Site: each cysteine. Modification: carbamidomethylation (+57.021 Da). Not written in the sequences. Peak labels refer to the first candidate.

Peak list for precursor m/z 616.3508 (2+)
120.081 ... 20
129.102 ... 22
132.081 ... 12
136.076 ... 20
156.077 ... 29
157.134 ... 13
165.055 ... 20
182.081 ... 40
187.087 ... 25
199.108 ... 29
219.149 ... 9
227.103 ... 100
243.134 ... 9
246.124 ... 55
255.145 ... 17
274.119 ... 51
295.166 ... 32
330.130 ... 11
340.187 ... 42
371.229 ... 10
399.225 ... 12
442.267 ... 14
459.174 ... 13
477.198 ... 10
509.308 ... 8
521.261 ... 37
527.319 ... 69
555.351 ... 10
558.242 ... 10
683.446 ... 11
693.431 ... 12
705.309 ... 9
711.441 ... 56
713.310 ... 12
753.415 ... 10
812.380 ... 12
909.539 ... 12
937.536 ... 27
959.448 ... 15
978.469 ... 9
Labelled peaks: 136.076 Imm-Y, 157.134 a(2), 182.081 y(1), 295.166 y(2), 340.187 int(PEL), 371.229 int(IKE), 399.225 int(ELGV), 442.267 b(4), 521.261 y(4), 555.351 b(5), 683.446 a(7), 693.431 b(7)-H2O, 711.441 b(7), 909.539 a(9), 937.536 b(9)
Matches:
#1 AIKELGVPELY: 99%
Mods: none
Error: +0.9 ppm
Share of listed intensity explained: 37%
Bond coverage: 5 of 10
From protein: 2,3-bisphosphoglycerate-independent phosphoglycerate mutase (ipgm-1, G5EFZ1)

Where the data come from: The analysed material came from Caenorhabditis elegans. Sample details: strain: syp-4::ha(ie29); gfp::cosa-1(meIs8); genotype: HA-tagged SYP-4, GFP-tagged COSA-1; material: meiotic nuclei from germline; time: young adult (48 hours after L1); medium: peptone-enriched nematode growth medium with E. coli OP50; treatment: bait: anti-HA antibody (SYP-4::HA); extract: anti-HA immunoprecipitation, in-gel digestion. Cleavage enzyme: chymotrypsin.